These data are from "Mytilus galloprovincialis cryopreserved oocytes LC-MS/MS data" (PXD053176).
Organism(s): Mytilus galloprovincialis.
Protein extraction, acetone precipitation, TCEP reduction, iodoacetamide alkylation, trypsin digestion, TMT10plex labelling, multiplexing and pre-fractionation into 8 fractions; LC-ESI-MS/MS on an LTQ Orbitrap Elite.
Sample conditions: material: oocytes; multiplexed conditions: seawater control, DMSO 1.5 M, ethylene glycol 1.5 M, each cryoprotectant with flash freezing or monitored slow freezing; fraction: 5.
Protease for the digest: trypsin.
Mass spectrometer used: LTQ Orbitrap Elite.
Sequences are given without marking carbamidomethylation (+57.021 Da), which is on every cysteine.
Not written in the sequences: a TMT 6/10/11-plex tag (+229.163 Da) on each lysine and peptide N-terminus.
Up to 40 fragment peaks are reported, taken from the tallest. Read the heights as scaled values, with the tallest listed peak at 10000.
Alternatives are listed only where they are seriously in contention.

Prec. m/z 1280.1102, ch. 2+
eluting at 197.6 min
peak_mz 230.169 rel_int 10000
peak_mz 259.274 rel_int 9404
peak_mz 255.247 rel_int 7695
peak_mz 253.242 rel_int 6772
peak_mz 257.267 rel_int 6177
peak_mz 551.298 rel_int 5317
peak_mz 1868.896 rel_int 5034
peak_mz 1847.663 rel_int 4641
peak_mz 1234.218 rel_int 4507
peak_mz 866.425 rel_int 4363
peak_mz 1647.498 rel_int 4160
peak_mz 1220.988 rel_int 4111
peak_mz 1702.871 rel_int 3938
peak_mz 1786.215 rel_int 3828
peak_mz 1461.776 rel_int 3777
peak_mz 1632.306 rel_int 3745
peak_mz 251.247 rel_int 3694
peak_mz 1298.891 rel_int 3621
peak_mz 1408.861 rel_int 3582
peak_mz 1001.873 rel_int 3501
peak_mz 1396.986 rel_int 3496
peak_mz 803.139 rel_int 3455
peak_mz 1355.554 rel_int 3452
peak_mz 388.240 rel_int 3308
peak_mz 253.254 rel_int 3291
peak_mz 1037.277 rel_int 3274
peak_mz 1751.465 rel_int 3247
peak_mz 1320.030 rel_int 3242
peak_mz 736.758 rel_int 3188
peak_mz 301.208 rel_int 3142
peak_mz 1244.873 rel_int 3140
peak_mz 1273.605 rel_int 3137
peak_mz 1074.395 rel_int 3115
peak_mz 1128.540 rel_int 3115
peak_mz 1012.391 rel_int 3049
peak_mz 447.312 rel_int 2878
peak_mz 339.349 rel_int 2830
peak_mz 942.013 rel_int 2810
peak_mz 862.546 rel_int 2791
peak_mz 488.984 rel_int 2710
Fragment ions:
m/z 447.312: y2 +AK
m/z 301.208: b1 +A
m/z 388.240: b2 +S
m/z 551.298: b3 +Y
m/z 866.425: b5 +WE
m/z 1128.540: b7 +YV
m/z 1273.605: b8-H2O
m/z 230.169: whole tag
Candidate: ASYWEYVYEDSMDMIAK, very likely, 90%
Chemical formula: C111[13C]8H173N21[15N]2O35S2 | Mass error: -2.2 ppm | Intensity explained: 21% | Bonds covered: 6 of 16 | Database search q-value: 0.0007 | Protein match: Citrate synthase (MGAL_10B048303, A0A8B6C153) | Location: 196-212 | Precursor neutral mass: 2558.206 Da | Order not fixed by the main ion series: W4-E5, Y6-V7, Y8-I15, A16-K17